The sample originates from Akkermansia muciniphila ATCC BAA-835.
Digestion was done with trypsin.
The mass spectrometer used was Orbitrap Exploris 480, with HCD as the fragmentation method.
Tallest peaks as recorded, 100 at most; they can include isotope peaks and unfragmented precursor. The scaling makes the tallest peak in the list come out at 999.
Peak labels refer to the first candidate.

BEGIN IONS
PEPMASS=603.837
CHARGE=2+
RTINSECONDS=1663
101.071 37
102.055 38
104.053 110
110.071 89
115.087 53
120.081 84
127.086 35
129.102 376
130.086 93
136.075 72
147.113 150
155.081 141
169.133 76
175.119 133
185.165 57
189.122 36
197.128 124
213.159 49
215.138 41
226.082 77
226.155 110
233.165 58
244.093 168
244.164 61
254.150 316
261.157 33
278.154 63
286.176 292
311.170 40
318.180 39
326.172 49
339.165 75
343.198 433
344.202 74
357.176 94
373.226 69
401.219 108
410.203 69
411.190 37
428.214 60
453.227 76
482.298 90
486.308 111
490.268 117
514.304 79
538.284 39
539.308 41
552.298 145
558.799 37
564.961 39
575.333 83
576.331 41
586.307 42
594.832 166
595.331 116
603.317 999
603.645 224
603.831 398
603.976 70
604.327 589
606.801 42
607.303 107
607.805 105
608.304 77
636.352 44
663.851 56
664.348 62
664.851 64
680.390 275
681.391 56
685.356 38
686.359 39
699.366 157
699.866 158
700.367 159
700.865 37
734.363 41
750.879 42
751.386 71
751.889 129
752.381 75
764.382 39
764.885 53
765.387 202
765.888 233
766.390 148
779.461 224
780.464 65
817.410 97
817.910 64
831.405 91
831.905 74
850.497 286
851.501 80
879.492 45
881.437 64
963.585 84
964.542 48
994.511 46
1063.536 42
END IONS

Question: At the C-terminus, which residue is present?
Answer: Arginine, i.e. R.

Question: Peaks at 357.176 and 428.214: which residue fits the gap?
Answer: The step is 71.038; alanine (A) has residue mass 71.037 and matches it.

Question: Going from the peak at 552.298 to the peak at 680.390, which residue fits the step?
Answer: The distance between the peaks is 128.092, which fits the residue mass of lysine (K), 128.095.

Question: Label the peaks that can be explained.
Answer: y1 +R = 175.12, y3 +FM = 453.23, y4 +V = 552.30, y5 +K = 680.39, y6 +V = 779.46, y7 +A = 850.50, y8 +L = 963.59, y8 2+ = 482.30, y9 2+ +N = 539.31, b2 +EN = 244.09, b3 +L = 357.18, b4 +A = 428.21, b2-H2O = 226.08, b3-H2O = 339.17, b4-H2O = 410.20, b4-NH3 = 411.19, a1 = 102.06, precursor-H2O 2+ = 594.83, immonium M = 104.05, immonium F = 120.08, precursor-H2O 2+ M+1 = 595.33, y5 M+1 = 681.39, y6 M+1 = 780.46, y7 M+1 = 851.50

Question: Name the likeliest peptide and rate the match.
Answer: ENLAVKVFMR (prob. 99%)

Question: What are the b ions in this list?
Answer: b2, b3 and b4.

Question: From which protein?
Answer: Bifunctional purine biosynthesis protein PurH (purH, B2URE6), residues 171 to 180.

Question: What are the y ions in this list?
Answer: y1, y3, y4, y5, y6, y7, y8 and y9.